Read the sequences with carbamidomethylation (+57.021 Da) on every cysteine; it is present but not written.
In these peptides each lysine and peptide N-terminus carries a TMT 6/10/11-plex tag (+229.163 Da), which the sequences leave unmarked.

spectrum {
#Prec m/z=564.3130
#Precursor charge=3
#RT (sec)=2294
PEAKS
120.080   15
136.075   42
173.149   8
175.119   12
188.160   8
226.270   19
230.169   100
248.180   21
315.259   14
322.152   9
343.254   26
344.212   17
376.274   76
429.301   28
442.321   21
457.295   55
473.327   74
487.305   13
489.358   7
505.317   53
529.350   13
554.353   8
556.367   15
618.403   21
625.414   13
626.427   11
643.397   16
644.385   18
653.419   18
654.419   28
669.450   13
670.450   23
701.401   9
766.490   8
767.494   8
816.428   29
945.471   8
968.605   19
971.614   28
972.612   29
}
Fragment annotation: 376.274 y1 +K | 505.317 y2 +E | 618.403 y3 +L | 343.254 b1 +I | 442.321 b2 +V | 529.350 b3 +S | 644.385 b4 +N(deam) | 701.401 b5 +G | 816.428 b6 +D | 945.471 b7 +E | 487.305 y2-18 | 315.259 a1 | 230.169 tag ion
Peptide: IVSN(deam)GDEQLEK
Estimated confidence: 0.95
Close rivals: nothing close
Formula: C67[13C]8H125N15[15N]2O26
Calculated monoisotopic mass: 1689.9191 Da
Matched intensity: 42%
Bond coverage: 10 of 10
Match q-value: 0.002
Protein match: Rab GTPase-activating protein 1-like (RABGAP1L, Q5R372)

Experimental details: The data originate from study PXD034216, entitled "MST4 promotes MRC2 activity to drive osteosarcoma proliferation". The sample material stems from Homo sapiens. Experimental condition: strain: SaOS-2; material: osteosarcoma cells; tmt mix: MST4 overexpression and empty vector control, three replicates each. Protease: trypsin. How were the spectra acquired? On Orbitrap Fusion, using HCD.